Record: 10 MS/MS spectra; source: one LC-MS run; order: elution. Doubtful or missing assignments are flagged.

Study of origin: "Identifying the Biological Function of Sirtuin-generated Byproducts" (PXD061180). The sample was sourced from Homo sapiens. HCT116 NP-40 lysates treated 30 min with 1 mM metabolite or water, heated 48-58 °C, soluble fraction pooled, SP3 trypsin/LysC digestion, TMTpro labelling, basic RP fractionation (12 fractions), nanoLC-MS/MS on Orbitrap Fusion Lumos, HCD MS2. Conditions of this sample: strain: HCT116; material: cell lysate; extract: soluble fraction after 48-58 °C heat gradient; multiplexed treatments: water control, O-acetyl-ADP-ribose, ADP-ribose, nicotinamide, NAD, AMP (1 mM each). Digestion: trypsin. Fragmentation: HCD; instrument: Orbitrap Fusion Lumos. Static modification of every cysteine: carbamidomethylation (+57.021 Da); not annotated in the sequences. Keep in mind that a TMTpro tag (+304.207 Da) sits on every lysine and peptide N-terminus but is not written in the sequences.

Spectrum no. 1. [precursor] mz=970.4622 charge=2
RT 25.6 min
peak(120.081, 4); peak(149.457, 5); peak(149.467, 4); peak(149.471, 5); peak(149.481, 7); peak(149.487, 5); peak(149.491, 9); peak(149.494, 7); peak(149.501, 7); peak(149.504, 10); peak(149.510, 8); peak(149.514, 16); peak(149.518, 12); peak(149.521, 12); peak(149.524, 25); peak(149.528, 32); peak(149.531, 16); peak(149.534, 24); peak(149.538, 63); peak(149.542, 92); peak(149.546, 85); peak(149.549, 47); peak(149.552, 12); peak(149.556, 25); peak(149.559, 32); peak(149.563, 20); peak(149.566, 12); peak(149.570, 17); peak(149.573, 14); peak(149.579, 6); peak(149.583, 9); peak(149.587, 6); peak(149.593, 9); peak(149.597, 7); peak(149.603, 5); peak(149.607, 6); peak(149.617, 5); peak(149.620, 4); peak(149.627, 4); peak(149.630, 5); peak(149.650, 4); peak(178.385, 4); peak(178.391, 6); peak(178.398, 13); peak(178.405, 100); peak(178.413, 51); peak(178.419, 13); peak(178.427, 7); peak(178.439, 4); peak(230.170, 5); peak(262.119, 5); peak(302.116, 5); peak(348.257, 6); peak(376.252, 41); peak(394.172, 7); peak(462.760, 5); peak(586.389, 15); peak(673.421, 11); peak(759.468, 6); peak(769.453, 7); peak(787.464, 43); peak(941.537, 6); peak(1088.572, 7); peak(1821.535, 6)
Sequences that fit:
#1 APISNPGM[+15.9949]SEAGNFGGN [80%]
Marked peaks:
120.081 → immonium F
348.257 → a1
376.252 → b1
394.172 → y4
586.389 → b3
673.421 → b4
759.468 → a5
769.453 → b5-H2O
787.464 → b5
941.537 → b7
1088.572 → b8

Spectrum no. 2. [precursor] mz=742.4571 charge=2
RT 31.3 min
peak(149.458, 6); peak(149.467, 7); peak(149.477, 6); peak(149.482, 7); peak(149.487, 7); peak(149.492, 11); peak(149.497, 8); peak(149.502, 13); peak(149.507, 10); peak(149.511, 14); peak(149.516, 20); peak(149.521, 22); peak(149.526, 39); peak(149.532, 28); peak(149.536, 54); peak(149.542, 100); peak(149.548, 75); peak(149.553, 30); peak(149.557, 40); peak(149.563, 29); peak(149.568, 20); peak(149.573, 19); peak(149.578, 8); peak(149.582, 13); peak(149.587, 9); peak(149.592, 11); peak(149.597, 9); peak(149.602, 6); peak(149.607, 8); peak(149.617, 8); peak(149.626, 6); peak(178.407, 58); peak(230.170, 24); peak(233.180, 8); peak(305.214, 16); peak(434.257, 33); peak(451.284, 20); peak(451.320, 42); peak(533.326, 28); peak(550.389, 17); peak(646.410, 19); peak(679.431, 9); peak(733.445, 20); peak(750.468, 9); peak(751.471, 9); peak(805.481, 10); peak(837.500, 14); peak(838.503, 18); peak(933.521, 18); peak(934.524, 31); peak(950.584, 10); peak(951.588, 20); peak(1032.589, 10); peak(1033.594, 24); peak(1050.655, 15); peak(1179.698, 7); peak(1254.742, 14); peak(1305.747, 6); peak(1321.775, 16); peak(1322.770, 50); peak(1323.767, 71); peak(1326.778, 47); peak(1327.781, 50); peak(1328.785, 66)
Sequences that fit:
#1 EVLSAEVK picked at isotope +1 [99%]
Cleavages seen: 7 of 7
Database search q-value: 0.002
Marked peaks:
305.214 → tag ion
434.257 → b1
451.320 → y1
533.326 → b2
550.389 → y2
646.410 → b3
679.431 → y3
733.445 → b4
750.468 → y4
751.471 → y4 13C
837.500 → y5
838.503 → y5 13C
933.521 → b6
934.524 → b6 13C
950.584 → y6
951.588 → y6 13C
1032.589 → b7
1033.594 → b7 13C

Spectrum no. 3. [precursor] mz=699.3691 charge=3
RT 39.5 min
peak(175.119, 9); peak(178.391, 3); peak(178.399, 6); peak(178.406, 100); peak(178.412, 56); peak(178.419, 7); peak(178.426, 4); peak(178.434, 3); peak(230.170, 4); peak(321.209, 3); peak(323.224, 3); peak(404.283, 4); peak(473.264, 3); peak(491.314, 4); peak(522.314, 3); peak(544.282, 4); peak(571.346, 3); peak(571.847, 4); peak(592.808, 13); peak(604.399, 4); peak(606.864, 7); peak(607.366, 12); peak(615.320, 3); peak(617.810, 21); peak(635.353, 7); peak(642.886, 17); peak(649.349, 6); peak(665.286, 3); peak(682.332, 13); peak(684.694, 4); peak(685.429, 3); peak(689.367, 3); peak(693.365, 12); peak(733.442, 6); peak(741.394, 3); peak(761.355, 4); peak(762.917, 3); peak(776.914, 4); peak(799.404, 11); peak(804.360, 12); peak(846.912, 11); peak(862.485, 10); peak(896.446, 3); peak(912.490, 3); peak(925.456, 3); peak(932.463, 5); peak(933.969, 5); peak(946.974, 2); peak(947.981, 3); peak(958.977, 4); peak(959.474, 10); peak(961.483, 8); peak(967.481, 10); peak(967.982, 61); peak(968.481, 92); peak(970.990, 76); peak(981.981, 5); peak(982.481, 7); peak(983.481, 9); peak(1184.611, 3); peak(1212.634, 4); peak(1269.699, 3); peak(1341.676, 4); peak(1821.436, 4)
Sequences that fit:
#1 VSLEETAQLPSAPQGSR and a sodium ion in place of a proton (+21.982 Da), position not fixed by the fragments [40%]
Marked peaks:
175.119 → y1
404.283 → b1
491.314 → b2
544.282 → y5
604.399 → b3
615.320 → y6
682.332 → y13(2+)
693.365 → prec-H2O(3+)
733.442 → b4
799.404 → y8
846.912 → y16(2+)
912.490 → y9
1184.611 → b8
1212.634 → y12

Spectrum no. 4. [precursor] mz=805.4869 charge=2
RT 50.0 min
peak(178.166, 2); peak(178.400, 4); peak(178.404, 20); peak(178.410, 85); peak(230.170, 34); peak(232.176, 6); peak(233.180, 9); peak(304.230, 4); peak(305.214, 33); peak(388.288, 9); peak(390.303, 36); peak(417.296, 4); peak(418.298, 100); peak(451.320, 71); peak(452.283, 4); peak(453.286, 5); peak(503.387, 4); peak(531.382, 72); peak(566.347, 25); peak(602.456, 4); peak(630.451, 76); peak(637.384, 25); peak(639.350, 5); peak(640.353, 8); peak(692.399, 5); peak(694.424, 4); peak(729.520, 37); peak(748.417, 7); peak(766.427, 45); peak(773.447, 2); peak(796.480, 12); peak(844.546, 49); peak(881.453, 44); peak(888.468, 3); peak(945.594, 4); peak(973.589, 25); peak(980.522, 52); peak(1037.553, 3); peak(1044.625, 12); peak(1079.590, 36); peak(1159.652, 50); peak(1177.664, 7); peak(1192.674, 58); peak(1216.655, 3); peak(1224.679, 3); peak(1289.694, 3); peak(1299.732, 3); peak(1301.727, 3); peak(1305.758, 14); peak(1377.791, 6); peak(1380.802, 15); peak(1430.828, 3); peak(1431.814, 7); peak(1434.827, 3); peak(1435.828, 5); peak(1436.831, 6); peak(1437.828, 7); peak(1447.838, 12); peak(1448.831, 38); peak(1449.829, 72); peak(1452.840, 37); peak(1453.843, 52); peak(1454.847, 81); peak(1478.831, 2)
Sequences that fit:
#1 ILVVDEADK [99%]
Cleavages seen: 8 of 8
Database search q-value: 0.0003
Marked peaks:
305.214 → tag ion
390.303 → a1
418.298 → b1
451.320 → y1
503.387 → a2
531.382 → b2
566.347 → y2
602.456 → a3
630.451 → b3
637.384 → y3
729.520 → b4
748.417 → y4-H2O
766.427 → y4
796.480 → prec-H2O(2+)
844.546 → b5
881.453 → y5
945.594 → a6
973.589 → b6
980.522 → y6
1044.625 → b7
1079.590 → y7
1159.652 → b8
1192.674 → y8

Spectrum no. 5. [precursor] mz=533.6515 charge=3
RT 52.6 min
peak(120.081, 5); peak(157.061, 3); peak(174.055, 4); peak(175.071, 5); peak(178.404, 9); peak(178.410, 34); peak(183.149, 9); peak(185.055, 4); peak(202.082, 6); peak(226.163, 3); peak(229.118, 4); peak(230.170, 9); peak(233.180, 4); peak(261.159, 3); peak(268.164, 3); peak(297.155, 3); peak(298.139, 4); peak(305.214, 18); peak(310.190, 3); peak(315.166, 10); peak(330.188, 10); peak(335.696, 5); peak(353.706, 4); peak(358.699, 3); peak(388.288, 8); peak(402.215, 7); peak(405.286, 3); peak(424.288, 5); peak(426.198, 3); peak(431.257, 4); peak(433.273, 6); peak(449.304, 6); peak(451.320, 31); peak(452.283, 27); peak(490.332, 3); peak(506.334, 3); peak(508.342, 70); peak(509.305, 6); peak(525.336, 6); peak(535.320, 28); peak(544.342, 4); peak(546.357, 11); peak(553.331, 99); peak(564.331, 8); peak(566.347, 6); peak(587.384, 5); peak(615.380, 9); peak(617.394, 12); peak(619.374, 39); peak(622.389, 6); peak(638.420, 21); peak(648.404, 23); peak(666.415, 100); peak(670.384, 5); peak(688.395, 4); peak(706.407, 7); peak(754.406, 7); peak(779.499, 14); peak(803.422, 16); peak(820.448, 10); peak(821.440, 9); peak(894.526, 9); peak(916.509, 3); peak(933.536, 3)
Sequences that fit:
#1 FTILDS[-18.0106]QGK [85%]
Cleavages seen: 7 of 8
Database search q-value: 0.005
Marked peaks:
120.081 → immonium F
157.061 → internal DS[-18.0106]-CO
185.055 → internal DS[-18.0106]
226.163 → y1(2+)
229.118 → internal LD
298.139 → internal LDS[-18.0106]
305.214 → tag ion
310.190 → y3-NH3(2+)
402.215 → y5-NH3(2+)
424.288 → a1
426.198 → internal LDS[-18.0106]Q
451.320 → y1
452.283 → b1
490.332 → y2-H2O
508.342 → y2
525.336 → a2
535.320 → b2-H2O
553.331 → b2
619.374 → y3-NH3
638.420 → a3
648.404 → b3-H2O
666.415 → b3
688.395 → y4-NH3
779.499 → b4
803.422 → y5-NH3
820.448 → y5
894.526 → b5
916.509 → y6-NH3
933.536 → y6

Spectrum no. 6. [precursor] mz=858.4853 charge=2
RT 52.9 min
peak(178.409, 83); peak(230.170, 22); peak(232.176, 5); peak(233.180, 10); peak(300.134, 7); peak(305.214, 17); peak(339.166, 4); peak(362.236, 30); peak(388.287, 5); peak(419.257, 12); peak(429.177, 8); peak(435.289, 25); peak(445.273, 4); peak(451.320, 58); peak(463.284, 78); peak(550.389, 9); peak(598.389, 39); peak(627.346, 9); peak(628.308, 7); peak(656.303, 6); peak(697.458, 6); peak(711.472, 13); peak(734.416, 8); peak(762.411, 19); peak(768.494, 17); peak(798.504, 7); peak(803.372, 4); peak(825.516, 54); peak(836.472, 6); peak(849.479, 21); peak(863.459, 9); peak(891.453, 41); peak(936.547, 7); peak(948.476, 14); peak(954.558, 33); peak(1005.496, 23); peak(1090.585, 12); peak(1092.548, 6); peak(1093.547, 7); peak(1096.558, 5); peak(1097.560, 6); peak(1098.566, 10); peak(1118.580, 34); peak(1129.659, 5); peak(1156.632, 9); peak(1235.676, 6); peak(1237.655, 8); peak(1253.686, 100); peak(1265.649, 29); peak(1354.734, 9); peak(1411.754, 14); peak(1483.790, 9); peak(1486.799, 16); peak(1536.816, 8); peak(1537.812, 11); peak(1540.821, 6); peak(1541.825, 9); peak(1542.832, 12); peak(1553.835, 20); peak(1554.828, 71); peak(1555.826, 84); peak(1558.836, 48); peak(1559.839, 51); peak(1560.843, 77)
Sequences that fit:
#1 GTPW[+15.9949]EGGLFK [75%]
Marked peaks:
300.134 → internal PW[+15.9949]
305.214 → tag ion
362.236 → b1
429.177 → internal PW[+15.9949]E
435.289 → a2
445.273 → b2-H2O
451.320 → y1
463.284 → b2
598.389 → y2
627.346 → y8(2+)
656.303 → internal PW[+15.9949]EGGL
711.472 → y3
734.416 → a4
762.411 → b4
768.494 → y4
825.516 → y5
849.479 → prec-H2O(2+)
863.459 → a5
891.453 → b5
936.547 → y6-H2O
948.476 → b6
954.558 → y6
1005.496 → b7
1090.585 → a8
1118.580 → b8
1156.632 → y7
1235.676 → y8-H2O
1237.655 → a9
1253.686 → y8
1265.649 → b9
1354.734 → y9

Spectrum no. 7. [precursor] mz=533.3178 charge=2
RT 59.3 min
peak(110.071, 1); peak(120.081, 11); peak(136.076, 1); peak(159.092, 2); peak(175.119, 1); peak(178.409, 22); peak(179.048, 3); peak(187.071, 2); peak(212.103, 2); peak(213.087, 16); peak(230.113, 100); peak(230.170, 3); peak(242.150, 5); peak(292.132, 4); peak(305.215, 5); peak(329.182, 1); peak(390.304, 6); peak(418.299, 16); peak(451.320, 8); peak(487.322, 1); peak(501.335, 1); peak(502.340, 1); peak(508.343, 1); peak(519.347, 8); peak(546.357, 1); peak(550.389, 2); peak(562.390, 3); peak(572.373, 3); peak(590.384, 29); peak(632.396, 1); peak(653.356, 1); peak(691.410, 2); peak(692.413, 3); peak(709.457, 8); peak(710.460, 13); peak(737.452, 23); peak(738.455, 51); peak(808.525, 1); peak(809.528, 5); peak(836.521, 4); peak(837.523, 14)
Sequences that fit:
#1 ITAFVPN [98%]
Cleavages seen: 5 of 6
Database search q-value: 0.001
Marked peaks:
120.081 → immonium F
212.103 → y2-H2O
213.087 → y2-NH3
230.113 → y2
305.215 → tag ion
329.182 → y3
390.304 → a1
418.299 → b1
501.335 → b2-H2O
519.347 → b2
562.390 → a3
572.373 → b3-H2O
590.384 → b3
709.457 → a4
737.452 → b4
808.525 → a5
836.521 → b5

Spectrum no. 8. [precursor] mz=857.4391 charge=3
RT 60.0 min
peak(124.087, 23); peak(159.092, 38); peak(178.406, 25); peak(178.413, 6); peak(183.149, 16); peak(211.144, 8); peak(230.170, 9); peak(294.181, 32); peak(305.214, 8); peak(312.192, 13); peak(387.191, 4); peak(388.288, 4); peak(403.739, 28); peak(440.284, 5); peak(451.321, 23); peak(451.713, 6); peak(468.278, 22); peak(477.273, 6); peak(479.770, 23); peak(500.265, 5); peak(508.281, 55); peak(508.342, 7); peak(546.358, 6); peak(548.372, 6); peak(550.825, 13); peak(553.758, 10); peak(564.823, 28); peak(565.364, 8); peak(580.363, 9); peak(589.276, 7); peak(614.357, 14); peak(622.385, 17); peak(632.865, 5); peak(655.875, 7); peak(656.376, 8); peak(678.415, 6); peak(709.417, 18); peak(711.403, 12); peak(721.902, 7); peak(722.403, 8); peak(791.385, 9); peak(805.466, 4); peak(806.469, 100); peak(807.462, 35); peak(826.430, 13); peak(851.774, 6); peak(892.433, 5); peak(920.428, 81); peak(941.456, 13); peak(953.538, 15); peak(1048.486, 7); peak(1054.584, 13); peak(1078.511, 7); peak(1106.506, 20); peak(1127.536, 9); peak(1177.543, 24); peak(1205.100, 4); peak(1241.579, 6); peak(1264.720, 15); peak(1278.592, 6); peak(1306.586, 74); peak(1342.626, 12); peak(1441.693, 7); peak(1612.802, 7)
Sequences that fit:
#1 SSGD[-18.0106]GTEWAEPITFPSGGGK [25%]
#2 SSGDGT[-18.0106]EWAEPITFPSGGGK [25%]
#3 S[-18.0106]SGDGTEWAEPITFPSGGGK [15%]
#4 SS[-18.0106]GDGTEWAEPITFPSGGGK [15%]
Marked peaks for the first candidate:
159.092 → immonium W
183.149 → internal PI-CO
211.144 → internal PI
294.181 → internal PIT-H2O
305.214 → tag ion
312.192 → internal PIT
403.739 → y6(2+)
451.321 → y1
477.273 → y7(2+)
508.342 → y2
565.364 → y3
622.385 → y4
632.865 → y10(2+)
709.417 → y5
791.385 → b6
806.469 → y6
892.433 → a7
920.428 → b7
953.538 → y7
1054.584 → y8
1078.511 → a8
1106.506 → b8
1177.543 → b9
1264.720 → y10
1278.592 → a10
1306.586 → b10

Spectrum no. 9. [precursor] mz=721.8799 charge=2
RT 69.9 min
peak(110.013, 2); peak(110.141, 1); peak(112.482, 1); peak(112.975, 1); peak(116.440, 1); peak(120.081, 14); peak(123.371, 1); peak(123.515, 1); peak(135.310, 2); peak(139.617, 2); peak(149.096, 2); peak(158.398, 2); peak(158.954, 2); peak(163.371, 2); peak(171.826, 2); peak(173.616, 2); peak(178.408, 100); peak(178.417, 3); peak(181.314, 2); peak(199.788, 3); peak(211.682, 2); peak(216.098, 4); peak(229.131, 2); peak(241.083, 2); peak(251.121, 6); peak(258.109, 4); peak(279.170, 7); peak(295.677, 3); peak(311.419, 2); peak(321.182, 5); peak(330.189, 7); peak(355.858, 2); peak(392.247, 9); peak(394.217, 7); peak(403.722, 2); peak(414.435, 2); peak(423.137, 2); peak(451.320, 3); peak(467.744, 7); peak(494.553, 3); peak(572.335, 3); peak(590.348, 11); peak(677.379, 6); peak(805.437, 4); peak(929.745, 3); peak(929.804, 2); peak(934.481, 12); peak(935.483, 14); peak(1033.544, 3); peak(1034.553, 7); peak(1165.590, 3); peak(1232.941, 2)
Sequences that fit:
#1 SPTSQEVMFL [99%]
Cleavages seen: 7 of 9
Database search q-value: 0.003
Marked peaks:
120.081 → immonium F
279.170 → y2
392.247 → b1
572.335 → b3-H2O
590.348 → b3
677.379 → b4
805.437 → b5
934.481 → b6
1033.544 → b7

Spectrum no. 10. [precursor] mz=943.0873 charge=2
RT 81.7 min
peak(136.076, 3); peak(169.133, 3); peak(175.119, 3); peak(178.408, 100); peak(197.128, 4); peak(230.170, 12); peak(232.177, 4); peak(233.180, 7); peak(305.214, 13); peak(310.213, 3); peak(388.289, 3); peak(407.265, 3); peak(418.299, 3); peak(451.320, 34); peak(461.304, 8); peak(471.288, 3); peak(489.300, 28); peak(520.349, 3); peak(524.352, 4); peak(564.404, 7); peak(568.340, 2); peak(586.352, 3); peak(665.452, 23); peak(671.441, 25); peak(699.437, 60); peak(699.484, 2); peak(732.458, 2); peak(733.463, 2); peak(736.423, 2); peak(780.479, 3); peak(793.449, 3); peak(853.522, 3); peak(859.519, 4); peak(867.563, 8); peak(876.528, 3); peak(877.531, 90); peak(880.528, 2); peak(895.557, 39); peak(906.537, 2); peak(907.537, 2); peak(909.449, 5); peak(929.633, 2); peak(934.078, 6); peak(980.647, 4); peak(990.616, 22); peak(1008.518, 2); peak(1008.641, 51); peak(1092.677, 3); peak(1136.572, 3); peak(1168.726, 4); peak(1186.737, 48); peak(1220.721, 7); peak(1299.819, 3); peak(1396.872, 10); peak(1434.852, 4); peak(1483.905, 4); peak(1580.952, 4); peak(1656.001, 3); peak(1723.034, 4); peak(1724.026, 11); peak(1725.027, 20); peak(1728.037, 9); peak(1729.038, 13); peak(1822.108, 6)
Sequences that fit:
#1 PSPLPVIPDTIK [99%]
Cleavages seen: 10 of 11
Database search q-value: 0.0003
Marked peaks:
169.133 → internal PV-CO
197.128 → internal PV
305.214 → tag ion
310.213 → internal LPV
407.265 → internal PLPV
451.320 → y1
461.304 → a2
471.288 → b2-H2O
489.300 → b2
520.349 → internal PLPVI
564.404 → y2
568.340 → b3-H2O
586.352 → b3
665.452 → y3
671.441 → a4
699.437 → b4
780.479 → y4
859.519 → y5-H2O
867.563 → a6
877.531 → y5
895.557 → b6
934.078 → prec-H2O(2+)
980.647 → a7
990.616 → y6
1008.641 → b7
1168.726 → y8-H2O
1186.737 → y8
1220.721 → b9
1299.819 → y9
1396.872 → y10
1434.852 → b11
1483.905 → y11